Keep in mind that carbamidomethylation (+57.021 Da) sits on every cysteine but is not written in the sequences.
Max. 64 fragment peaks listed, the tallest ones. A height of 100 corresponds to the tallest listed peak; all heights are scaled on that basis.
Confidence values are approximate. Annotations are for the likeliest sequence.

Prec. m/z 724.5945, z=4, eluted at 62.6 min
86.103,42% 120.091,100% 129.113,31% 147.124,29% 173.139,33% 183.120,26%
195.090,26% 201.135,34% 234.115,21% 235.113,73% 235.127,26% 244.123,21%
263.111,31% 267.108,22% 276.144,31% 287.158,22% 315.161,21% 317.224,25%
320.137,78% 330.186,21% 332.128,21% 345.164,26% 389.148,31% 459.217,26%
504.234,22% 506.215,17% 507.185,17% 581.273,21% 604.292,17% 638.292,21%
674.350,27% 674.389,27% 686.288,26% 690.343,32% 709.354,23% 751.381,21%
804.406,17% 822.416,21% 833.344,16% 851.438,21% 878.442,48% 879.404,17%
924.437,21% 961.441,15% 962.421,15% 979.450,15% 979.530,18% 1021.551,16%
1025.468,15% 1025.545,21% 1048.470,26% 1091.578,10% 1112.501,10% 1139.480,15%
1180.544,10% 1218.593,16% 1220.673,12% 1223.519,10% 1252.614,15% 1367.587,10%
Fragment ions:
a2	235.113
b2	263.111
y3	317.224
b5	504.234
y6	674.350
y7-NH3	804.406
y8	878.442
y9	1025.545
Best hit: DFGAISIENHGVLECLDFGFNGWGLK, probability 0.60
Neutral mass: 2894.349 Da

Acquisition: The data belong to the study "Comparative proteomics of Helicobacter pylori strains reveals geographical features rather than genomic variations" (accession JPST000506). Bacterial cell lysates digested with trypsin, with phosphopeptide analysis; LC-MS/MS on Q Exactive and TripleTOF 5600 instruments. Sample details: organism: Helicobacter pylori. For digestion, trypsin was used.